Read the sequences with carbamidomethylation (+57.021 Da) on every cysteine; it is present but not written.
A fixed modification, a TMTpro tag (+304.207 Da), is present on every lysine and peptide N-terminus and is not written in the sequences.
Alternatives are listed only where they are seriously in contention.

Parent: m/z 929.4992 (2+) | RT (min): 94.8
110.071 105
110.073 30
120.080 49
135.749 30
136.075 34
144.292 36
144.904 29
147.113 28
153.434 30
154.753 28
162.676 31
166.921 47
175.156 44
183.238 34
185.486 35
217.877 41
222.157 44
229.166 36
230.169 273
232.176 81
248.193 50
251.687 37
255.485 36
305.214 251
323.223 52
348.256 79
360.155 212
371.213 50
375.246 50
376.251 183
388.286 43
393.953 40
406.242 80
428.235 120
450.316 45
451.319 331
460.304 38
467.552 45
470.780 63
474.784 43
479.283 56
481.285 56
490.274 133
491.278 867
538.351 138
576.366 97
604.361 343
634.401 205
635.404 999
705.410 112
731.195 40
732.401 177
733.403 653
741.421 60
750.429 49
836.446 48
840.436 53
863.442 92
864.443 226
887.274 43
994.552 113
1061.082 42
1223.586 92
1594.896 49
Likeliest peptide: ADIEMPFDPSK
Confidence: 0.99
Other possibilities: none close
PTMs: only the fixed ones | Elemental formula: C71[13C]14H134N14[15N]4O25S | Matched intensity: 63% | Bonds covered: 9 of 10 | Protein: Filamin-B (Flnb, Q80X90) | Residues: 1125-1135 | Taxon: Mus musculus | Stretches of unproven order: P6-F7
Peak identities: immonium F (120.08) | cleaved tag (305.21) | a1 (348.26) | internal PFD (360.16) | b1 (376.25) | y1 (451.32) | b2 (491.28) | y2 (538.35) | a3 (576.37) | b3 (604.36) | y3 (635.40) | a4 (705.41) | b4 (733.40) | y4 (750.43) | a5 (836.45) | b5 (864.44) | y6 (994.55) | b8 (1223.59)

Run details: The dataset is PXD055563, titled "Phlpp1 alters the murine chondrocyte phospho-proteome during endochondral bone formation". The sample was prepared from Mus musculus. Experimental condition: material: chondrocytes; extract: total protein (unenriched); fraction: 12. Protease: trypsin. Which instrument? Orbitrap Fusion Lumos.